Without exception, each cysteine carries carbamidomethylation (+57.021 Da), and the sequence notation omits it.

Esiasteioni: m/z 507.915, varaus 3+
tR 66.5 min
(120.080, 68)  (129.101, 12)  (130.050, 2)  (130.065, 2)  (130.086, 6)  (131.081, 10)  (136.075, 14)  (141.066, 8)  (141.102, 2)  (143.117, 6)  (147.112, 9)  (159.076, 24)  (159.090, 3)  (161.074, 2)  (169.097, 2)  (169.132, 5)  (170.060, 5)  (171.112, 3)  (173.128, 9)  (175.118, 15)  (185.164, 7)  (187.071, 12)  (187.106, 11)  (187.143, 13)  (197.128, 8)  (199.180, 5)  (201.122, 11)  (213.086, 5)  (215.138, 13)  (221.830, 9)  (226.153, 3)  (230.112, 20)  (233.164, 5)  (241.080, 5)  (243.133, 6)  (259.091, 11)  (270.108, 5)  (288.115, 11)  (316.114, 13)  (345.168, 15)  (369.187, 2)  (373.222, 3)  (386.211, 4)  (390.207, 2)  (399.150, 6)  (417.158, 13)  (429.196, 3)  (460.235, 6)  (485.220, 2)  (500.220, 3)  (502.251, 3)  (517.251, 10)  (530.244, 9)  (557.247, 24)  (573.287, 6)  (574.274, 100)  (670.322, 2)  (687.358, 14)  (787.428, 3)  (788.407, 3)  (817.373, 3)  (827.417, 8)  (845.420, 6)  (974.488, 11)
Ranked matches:
1) TGEEIFGTIGMRPN, probability 99%
Modified residues: none
Chemical formula: C65H104N18O22S
Calculated mass: 1520.7293 Da
Explained intensity: 75%
Bonds covered: 11 of 13
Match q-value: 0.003
Protein match: Protein arginine N-methyltransferase 1 (Prmt1, Q9JIF0)
Taxon: Mus musculus
Measured neutral mass: 1520.723 Da
Stretches of unproven order: T1-G2, P13-N14
Labelled peaks:
- y2 +PN, 230.112
- y3 +R, 386.211
- y4 +M, 517.251
- y5 +G, 574.274
- y6 +I, 687.358
- y7 +T, 788.407
- y8 +G, 845.420
- b2 +TG, 159.076
- b3 +E, 288.115
- b4 +E, 417.158
- b5 +I, 530.244
- y2-NH3, 213.086
- y3-NH3, 369.187
- y4-NH3, 500.220
- y5-NH3, 557.247
- y6-NH3, 670.322
- y8-H2O, 827.417
- y9-H2O, 974.488
- b2-H2O, 141.066
- b3-H2O, 270.108
- b4-H2O, 399.150
- b8-H2O, 817.373
- a2, 131.081
- a5, 502.251
- internal IG-CO, 143.117
- internal IG, 171.112
- internal GE, 187.071
- internal TI-CO, 187.143
- internal TI-H2O, 197.128
- internal TI, 215.138
- internal EE-H2O, 241.080
- internal EI, 243.133
- internal EE, 259.091
- internal GEE, 316.114
- internal GMR, 345.168
- internal GEEI, 429.196
- imm. F, 120.080

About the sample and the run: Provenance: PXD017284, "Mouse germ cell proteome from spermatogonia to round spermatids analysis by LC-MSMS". Organism(s): Mus musculus. The sample: material: male germ cells; fraction: fraction 2. The digestion used trypsin. Instrument = Q Exactive HF; fragmentation = HCD.